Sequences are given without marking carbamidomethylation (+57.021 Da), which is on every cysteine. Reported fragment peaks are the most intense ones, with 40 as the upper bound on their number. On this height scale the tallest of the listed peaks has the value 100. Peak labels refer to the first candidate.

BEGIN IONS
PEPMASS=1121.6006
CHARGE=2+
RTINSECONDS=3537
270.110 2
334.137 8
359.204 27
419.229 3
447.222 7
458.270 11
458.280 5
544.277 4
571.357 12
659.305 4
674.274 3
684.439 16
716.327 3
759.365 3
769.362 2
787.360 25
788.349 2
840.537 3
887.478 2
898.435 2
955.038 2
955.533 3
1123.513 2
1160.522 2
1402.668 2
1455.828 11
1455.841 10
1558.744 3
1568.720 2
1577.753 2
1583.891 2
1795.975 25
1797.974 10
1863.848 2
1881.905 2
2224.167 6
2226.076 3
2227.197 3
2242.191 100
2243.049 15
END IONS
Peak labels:
359.20: y3
458.27: y4
571.36: y5
684.44: y6
840.54: y8
1455.83: y13
1583.89: y15
1795.98: y17
955.04: y18++
334.14: b3
447.22: b4
544.28: b5
659.31: b6
716.33: b7
787.36: b8
1402.67: b13
1558.74: b15
769.36: b8-H2O
419.23: a4
759.37: a8
2242.19: prec
270.11: internal PN(+0.98)G
955.53: y18++ iso1
Match: AFN(+0.98)LPN(+0.98)GAPYNLQGVIIVPSR (prob. 95%)
Modified residues: deamidation on N3 and deamidation on N6
Mass error: +3.2 ppm
Measured neutral mass: 2241.187 Da
Order taken from the database: A1-N3, P9-Q13, G14-V15, P19-R21

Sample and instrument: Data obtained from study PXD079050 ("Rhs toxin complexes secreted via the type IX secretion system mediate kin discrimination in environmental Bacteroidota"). Sample origin: Chryseobacterium nematophagum. Conditions of this sample: material: culture supernatant (secreted proteins); time: overnight culture; extract: TCA precipitation. Protein cleavage by trypsin. Mass spectrometer: timsTOF HT.